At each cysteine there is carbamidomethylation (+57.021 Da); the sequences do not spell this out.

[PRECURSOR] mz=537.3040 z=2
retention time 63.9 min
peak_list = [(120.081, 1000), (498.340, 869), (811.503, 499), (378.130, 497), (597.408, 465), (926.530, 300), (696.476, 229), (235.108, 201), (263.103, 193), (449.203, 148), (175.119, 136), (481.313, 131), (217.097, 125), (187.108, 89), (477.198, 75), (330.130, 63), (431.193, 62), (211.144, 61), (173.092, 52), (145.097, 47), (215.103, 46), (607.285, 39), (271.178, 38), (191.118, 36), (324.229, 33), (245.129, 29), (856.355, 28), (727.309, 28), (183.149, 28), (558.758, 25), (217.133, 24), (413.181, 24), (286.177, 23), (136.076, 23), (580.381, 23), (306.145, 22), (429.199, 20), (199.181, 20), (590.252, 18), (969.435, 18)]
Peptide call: FDDVVPLIR, near certain
Molecular formula: C50H80N12O14 | Mass error: +1.6 ppm | Share of listed intensity explained: 89% | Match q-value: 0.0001 | From protein: Methionine synthase (metH, A0A857DLU9) | Location: 449-457 | Protein's organism: Dehalobacter restrictus | Precursor neutral mass: 1072.593 Da
Assigned peaks: 175.119 = y1, 498.340 = y4, 597.408 = y5, 696.476 = y6, 811.503 = y7, 926.530 = y8, 263.103 = b2, 378.130 = b3, 477.198 = b4, 271.178 = y2-NH3, 481.313 = y4-NH3, 580.381 = y5-NH3, 235.108 = a2, 449.203 = a4, 183.149 = int PL-CO, 187.108 = int DV-CO, 211.144 = int PL, 215.103 = int DV, 324.229 = int PLI, 330.130 = int DDV, 429.199 = int DDVV, 120.081 = F immonium

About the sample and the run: Organism(s): Dehalobacter restrictus. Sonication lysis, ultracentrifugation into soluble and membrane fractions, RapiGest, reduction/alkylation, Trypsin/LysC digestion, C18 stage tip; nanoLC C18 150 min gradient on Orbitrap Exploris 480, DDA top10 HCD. The protease used was trypsin. Acquisition details: instrument Orbitrap Exploris 480, fragmentation HCD.